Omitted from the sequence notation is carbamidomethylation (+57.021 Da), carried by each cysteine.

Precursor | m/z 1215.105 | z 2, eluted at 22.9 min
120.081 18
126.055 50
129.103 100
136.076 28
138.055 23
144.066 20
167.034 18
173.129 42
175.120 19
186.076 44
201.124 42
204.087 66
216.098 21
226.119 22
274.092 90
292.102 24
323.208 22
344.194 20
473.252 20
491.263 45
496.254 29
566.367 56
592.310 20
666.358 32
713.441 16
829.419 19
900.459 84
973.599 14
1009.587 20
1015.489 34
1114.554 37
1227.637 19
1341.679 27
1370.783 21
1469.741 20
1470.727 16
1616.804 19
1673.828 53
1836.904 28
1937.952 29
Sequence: TNKFTYGFQNIVDAYGIGTYR as its M+1 isotope (firm)
PTMs: none
Chemical formula: C112H162N28O33
Calculated mass: 2427.1859 Da
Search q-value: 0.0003
Protein match: V-type proton ATPase 116 kDa subunit a 1 (ATP6V0A1, Q93050)
Annotated peaks:
imm F 120.081
imm Y 136.076
y1 175.120
b2 216.098
b3 344.194
b4-H2O 473.252
b4 491.263
y4 496.254
b5 592.310
y6 666.358
y7 829.419
y8 900.459
y9 1015.489
y10 1114.554
y11 1227.637
y12 1341.679
y13 1469.741
y14 1616.804
y15 1673.828
y16 1836.904
y17 1937.952

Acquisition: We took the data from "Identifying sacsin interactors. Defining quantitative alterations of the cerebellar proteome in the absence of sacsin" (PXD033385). Species listed for the study: Homo sapiens and Mus musculus. The sample: strain: SH-SY5Y; material: SH-SY5Y cells differentiated into neurons; genotype: SACS knockout; treatment: anti-sacsin immunoprecipitation; extract: sacsin immunoprecipitation eluate; method: Q Exactive HF. The digest was prepared with trypsin. Fragmentation technique: HCD.